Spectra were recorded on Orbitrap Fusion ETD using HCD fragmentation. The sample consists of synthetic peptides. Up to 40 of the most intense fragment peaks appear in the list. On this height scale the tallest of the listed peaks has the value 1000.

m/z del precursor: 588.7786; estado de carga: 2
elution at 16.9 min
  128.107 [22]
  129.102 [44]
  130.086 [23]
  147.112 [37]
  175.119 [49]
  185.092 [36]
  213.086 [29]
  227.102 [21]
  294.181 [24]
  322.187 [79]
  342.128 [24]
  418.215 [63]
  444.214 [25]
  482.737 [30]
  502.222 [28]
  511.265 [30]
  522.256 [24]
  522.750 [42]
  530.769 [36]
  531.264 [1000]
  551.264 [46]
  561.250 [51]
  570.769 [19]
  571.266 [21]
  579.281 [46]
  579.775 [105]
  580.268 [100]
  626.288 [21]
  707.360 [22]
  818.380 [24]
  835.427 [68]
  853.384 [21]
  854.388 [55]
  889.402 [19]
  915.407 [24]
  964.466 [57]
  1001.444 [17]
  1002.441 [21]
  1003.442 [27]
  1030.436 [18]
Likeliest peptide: DPEQRPC[+57.0215]FK - high, 99%
Modified residues: carbamidomethylation on C7
Monoisotopic mass: 1175.5393 Da
Share of listed intensity explained: 77%
Backbone bonds with an ion: 7 of 8
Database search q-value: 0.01
Order taken from the database: P6-C7
Fragment assignments:
147.112,y1+ +K
294.181,y2+ +F
551.264,y4+ +PC[+57.0215]
707.360,y5+ +R
835.427,y6+ +Q
418.215,y6++
964.466,y7+ +E
482.737,y7++
531.264,y8++ +P
213.086,b2+ +DP
342.128,b3+ +E
626.288,b5+ +QR
1030.436,b8+ +PC[+57.0215]F
129.102,y1-H2O+
130.086,y1-NH3+
522.256,y8-H2O++
522.750,y8-NH3++
185.092,a2+
1002.441,a8+
579.775,p-H2O++
580.268,p-NH3++
227.102,int PE
511.265,int PEQR